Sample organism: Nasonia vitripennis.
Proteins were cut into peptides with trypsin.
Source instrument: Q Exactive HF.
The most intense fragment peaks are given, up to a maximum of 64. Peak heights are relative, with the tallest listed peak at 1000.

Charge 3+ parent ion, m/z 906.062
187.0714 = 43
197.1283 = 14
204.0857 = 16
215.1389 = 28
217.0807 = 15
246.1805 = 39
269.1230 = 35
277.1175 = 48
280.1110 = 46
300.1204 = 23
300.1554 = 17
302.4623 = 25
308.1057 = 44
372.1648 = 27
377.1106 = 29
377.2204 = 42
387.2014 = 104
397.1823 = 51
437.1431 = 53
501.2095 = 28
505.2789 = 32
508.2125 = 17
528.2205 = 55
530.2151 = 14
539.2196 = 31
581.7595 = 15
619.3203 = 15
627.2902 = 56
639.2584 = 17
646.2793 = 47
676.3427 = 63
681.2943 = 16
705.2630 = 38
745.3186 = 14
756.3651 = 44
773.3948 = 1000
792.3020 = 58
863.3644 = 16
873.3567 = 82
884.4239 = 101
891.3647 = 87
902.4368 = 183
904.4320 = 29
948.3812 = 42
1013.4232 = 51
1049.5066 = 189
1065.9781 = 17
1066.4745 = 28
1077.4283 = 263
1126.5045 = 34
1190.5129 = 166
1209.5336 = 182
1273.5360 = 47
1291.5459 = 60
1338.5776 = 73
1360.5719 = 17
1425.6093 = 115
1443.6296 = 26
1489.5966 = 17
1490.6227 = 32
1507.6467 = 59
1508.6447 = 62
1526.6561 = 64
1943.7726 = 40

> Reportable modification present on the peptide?
Yes, the following: oxidation on M6 and carbamidomethylation on C15.

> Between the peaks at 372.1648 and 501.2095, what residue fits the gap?
The spacing of 129.0447 matches glutamate (E), whose residue mass is 129.0426.

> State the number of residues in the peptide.
Residues: 24.

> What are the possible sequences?
AYHEGM[Oxidation]SVGEITSEC[Carbamidomethyl]FEPGNQMVK
Reliability: 0.99

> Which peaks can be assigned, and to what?
187.07 -> internal-EG | 197.13 -> internal-IT-H2O | 215.14 -> internal-IT | 217.08 -> internal-SE | 246.18 -> y2 | 269.12 -> internal-PGN | 277.12 -> internal-FE | 280.11 -> internal-C[Carbamidomethyl]F-CO | 300.16 -> internal-GEI | 308.11 -> internal-C[Carbamidomethyl]F | 372.16 -> b3 | 377.11 -> internal-SEC[Carbamidomethyl] | 377.22 -> y3 | 387.20 -> y7++ | 397.18 -> internal-PGNQ | 501.21 -> b4 | 505.28 -> y4 | 528.22 -> internal-PGNQM | 530.22 -> b10-H2O++ | 539.22 -> b10++ | 619.32 -> y5 | 627.29 -> internal-PGNQMV | 646.28 -> b12++ | 676.34 -> y6 | 705.26 -> b6 | 745.32 -> b14-H2O++ | 756.37 -> y7-NH3 | 773.39 -> y7 | 792.30 -> b7 | 863.36 -> a8 | 873.36 -> b8-H2O | 884.42 -> y8-H2O | 891.36 -> b8 | 902.44 -> y8 | 948.38 -> b9 | 1013.42 -> b10-CH4SO | 1049.51 -> y9 | 1077.43 -> b10 | 1190.51 -> b11 | 1209.53 -> y10 | 1338.58 -> y11 | 1360.57 -> b13-H2O | 1425.61 -> y12 | 1443.63 -> b14-CH4SO | 1508.64 -> y13-H2O | 1526.66 -> y13 | 1943.77 -> b17

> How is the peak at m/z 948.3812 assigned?
The identity of the m/z 948.3812 peak is b9: the first 9 residues (AYHEGMSVG), charge 1+.

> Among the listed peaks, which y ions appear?
y2, y3, y4, y5, y6, y7, y8, y9, y10, y11, y12 and y13.

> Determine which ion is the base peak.
For m/z 773.3948, the assignment is y7: the last 7 residues (PGNQMVK), charge 1+.

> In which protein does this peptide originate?
Tubulin alpha chain (A0A7M7QFQ4), residues 280 to 303; it is shared, with other genes numbering 1.